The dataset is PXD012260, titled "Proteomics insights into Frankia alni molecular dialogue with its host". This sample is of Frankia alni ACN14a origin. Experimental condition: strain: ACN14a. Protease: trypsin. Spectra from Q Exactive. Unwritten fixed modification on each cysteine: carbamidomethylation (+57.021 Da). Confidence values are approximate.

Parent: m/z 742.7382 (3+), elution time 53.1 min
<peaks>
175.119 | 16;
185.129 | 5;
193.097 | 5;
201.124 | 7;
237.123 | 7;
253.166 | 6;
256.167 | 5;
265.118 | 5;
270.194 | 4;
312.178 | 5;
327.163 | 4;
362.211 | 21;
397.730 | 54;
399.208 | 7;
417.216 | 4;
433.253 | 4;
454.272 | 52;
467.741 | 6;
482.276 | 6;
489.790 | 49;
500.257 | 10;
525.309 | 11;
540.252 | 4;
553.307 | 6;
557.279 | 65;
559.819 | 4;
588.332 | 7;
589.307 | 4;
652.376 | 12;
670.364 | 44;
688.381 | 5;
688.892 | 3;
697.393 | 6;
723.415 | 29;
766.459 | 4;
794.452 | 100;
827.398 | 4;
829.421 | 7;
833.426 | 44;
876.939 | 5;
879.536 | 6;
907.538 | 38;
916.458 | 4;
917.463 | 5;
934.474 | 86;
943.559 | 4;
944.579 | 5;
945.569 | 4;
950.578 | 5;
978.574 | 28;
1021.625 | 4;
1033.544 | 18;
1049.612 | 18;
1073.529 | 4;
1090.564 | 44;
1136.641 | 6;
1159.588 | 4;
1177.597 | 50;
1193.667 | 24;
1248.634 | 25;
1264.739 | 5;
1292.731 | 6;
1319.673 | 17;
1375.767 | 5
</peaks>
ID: IRPDAVAALAASGVTYLGTSHR
Assignment confidence: 0.99
Could also be: nothing close
Modifications: none
Formula: C97H160N30O30
Calculated monoisotopic mass: 2225.1917 Da
Precursor mass error: +0.5 ppm
Intensity explained: 94%
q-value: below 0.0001
Source protein: Phosphoserine aminotransferase (serC, Q0RUF0)
Location: 27-48
Organism: Frankia alni
Observed mass: 2225.193 Da
Order not fixed by the main ion series: I1-R2, P3-D4
Ions assigned: y_1 at 175.119, AL internal at 185.129, VT internal at 201.124, TY-28 internal at 237.123, b_2-17 at 253.166, AAL internal at 256.167, TY internal at 265.118, b_2 at 270.194, y_2 at 312.178, b_7^2 at 362.211, b_8^2 at 397.730, y_3 at 399.208, y_7^2 at 417.216, b_9^2 at 454.272, y_8^2 at 467.741, b_4 at 482.276, b_10^2 at 489.790, y_4 at 500.257, b_11^2 at 525.309, y_5-17 at 540.252, b_5 at 553.307, y_5 at 557.279, b_12-18^2 at 559.819, b_13-18^2 at 588.332, y_11^2 at 589.307, b_6 at 652.376, y_6 at 670.364, b_15^2 at 697.393, b_7 at 723.415, a_8 at 766.459, b_8 at 794.452, y_7 at 833.426, a_9 at 879.536, b_9 at 907.538, y_8-18 at 916.458, y_8 at 934.474, a_10 at 950.578, b_10 at 978.574, y_9 at 1033.544, b_11 at 1049.612, y_10-17 at 1073.529, y_10 at 1090.564, b_12 at 1136.641, y_11-18 at 1159.588, y_11 at 1177.597, b_13 at 1193.667, y_12 at 1248.634, a_14 at 1264.739, b_14 at 1292.731, y_13 at 1319.673, b_15-18 at 1375.767